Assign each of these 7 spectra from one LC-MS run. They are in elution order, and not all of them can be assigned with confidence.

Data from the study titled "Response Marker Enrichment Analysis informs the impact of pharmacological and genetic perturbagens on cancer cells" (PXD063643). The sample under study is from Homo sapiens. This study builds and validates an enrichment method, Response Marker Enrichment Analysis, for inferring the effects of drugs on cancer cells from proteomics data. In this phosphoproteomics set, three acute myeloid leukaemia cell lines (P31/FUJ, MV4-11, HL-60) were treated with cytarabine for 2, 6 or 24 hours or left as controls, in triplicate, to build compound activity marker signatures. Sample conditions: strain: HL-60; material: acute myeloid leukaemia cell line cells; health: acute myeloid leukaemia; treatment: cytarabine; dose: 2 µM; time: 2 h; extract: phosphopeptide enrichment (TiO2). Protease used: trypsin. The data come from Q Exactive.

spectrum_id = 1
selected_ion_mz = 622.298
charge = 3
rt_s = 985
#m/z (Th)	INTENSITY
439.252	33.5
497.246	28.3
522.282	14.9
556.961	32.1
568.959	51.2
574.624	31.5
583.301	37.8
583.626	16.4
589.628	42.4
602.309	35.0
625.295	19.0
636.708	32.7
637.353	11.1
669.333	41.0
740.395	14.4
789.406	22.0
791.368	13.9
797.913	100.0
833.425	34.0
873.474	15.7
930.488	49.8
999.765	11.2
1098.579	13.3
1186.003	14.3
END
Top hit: TADGRVS[Phospho]PAGGTLDDKPK [90%]
Elemental formula: C74H126N23O31P | Explained intensity: 54% | Source protein: HMG box transcription factor BBX (BBX, Q8WY36) | Location: 838-855
Marked peaks: {"b13-H3PO4^2+": 583.301, "prec-H3PO4^3+": 589.628, "y5": 602.309, "b7-H3PO4": 669.333, "y15-H3PO4^2+": 740.395, "y16-H3PO4^2+": 797.913, "y17-H3PO4^2+": 833.425, "y8": 873.474, "y9": 930.488, "y11": 1098.579}

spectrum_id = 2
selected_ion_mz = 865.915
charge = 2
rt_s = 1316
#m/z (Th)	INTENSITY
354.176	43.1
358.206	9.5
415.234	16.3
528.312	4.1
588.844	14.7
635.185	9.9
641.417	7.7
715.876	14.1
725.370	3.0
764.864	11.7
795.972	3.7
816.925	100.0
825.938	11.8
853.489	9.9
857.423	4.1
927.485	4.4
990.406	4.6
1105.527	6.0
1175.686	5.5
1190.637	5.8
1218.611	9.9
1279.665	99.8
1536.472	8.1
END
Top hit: RQS[Phospho]PPASGEVNLGPNK [85%]
Elemental formula: C69H116N23O27P | Explained intensity: 62% | Source protein: RILP-like protein 2 (RILPL2, Q969X0) | Location: 105-120
Marked peaks: {"y3": 358.206, "y4": 415.234, "y5": 528.312, "prec-H3PO4^2+": 816.925, "y9": 927.485, "b9": 990.406, "b11-H3PO4": 1105.527, "b12-H3PO4": 1218.611, "y13": 1279.665}

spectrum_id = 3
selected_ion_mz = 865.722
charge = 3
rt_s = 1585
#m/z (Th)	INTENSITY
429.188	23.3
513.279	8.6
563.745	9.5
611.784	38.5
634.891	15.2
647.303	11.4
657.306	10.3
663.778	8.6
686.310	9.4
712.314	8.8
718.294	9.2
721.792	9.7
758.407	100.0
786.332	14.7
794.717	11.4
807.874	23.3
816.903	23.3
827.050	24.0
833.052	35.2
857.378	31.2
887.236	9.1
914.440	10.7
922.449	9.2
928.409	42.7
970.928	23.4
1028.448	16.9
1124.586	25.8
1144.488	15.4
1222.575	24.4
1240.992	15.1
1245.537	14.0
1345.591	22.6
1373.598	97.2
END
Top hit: RDGEAQEAASETQPLSS[Phospho]PPTAASSK [70%]; RDGEAQEAASETQPLS[Phospho]SPPTAASSK [20%]
Source protein: Calcineurin-binding protein cabin-1 (CABIN1, Q9Y6J0) | Location: 2078-2102
Marked peaks under the best match: {"b8^2+": 429.188, "b11-H2O^2+": 563.745, "y8": 758.407, "b7": 786.332, "b8": 857.378, "b9": 928.409, "b11": 1144.488, "y12": 1222.575, "b12": 1245.537, "b13": 1373.598}

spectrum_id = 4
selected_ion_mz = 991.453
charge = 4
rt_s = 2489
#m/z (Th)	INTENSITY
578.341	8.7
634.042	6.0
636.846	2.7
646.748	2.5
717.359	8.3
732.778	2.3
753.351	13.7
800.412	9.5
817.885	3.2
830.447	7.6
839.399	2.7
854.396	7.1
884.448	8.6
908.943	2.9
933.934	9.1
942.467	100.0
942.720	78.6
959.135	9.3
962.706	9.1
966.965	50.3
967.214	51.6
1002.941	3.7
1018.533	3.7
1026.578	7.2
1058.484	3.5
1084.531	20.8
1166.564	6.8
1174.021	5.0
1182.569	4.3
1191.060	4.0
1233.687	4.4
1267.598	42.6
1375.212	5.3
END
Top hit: NRPPLPAGTNSKGPPDFSS[Phospho]DEEREPT[Phospho]PVLGSGAAAAGR [10%]; NRPPLPAGTNSKGPPDFS[Phospho]SDEEREPT[Phospho]PVLGSGAAAAGR [10%]; NRPPLPAGTNSKGPPDFS[Phospho]S[Phospho]DEEREPTPVLGSGAAAAGR [10%]; NRPPLPAGTNS[Phospho]KGPPDFSSDEEREPT[Phospho]PVLGSGAAAAGR [5%]
Marked peaks under the best match: {"b5": 578.341, "b13-H2O^2+": 636.846, "y9": 717.359, "b16^2+": 800.412, "y10": 830.447, "b18-NH3^2+": 908.943, "prec-H3PO4^4+": 966.965, "prec-H3PO4^4+ isotope": 967.214, "b10": 1018.533, "y12": 1026.578, "b20^2+": 1058.484, "b12": 1233.687}

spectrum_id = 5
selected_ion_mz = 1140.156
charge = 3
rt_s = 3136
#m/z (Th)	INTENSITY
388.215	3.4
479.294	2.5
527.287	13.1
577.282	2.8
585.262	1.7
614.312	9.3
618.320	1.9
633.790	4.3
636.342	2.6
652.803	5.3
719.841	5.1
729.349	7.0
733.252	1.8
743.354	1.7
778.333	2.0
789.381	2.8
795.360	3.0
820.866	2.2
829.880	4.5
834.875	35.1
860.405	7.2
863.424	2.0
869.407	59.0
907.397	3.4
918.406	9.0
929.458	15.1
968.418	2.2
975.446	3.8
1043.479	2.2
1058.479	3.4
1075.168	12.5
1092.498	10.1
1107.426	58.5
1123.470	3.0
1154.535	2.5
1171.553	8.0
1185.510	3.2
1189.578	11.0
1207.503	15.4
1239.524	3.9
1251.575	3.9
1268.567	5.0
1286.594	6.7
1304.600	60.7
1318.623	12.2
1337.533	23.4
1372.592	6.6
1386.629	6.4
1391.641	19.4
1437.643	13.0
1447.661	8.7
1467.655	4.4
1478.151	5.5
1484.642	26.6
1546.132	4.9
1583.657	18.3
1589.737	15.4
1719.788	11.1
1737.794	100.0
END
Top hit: C[Carbamidomethyl]PLSSSSLEIPDDFGGRS[Phospho]EDPRDFYNSYK [20%]; C[Carbamidomethyl]PLSSS[Phospho]SLEIPDDFGGRSEDPRDFYNSYK [20%]; C[Carbamidomethyl]PLSSSS[Phospho]LEIPDDFGGRSEDPRDFYNSYK [20%]; C[Carbamidomethyl]PLS[Phospho]SSSLEIPDDFGGRSEDPRDFYNSYK [15%]
Marked peaks under the best match: {"y10^2+": 652.803, "y13-H3PO4^2+": 829.880, "y14^2+": 907.397, "y7-H2O": 918.406, "y8": 1092.498, "b11": 1171.553, "y9": 1189.578, "b12-H2O": 1268.567, "b12": 1286.594, "y10": 1304.600, "y24^2+": 1437.643, "b27-H2O^2+": 1546.132}

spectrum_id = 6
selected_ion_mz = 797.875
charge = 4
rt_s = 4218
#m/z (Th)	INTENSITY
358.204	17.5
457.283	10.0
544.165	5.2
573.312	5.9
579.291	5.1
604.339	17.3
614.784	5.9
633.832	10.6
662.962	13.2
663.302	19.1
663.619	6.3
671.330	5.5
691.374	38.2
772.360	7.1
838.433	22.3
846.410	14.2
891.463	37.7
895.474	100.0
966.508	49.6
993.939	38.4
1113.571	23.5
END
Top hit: ARLS[Phospho]YSDKNLIDSMDQSAFAGFSFVNPK [60%]; ARLSYS[Phospho]DKNLIDSMDQSAFAGFSFVNPK [25%]
Source protein: Protein kinase C delta type (PRKCD, Q05655) | Location: 642-669
Marked peaks under the best match: {"y3": 358.204, "y4": 457.283, "b5-H3PO4": 573.312, "y5": 604.339, "b10^2+": 614.784, "b11^2+": 671.330, "y6": 691.374, "b13^2+": 772.360, "y7": 838.433, "b15-H3PO4^2+": 846.410, "y8": 895.474, "y9": 966.508, "b17-H2O^2+": 993.939, "y10": 1113.571}

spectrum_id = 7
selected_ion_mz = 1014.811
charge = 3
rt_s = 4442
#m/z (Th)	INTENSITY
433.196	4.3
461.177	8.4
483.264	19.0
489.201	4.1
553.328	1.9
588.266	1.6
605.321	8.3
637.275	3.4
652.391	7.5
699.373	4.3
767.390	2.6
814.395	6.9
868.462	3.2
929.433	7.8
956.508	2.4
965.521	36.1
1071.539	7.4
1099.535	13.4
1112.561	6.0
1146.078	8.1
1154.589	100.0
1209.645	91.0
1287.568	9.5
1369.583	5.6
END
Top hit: MEGYPWWPC[Carbamidomethyl]LVYNHPFDGTFIREK [60%]
Marked peaks: {"y8^2+": 483.264, "y10^2+": 605.321, "y8": 965.521, "y10": 1209.645}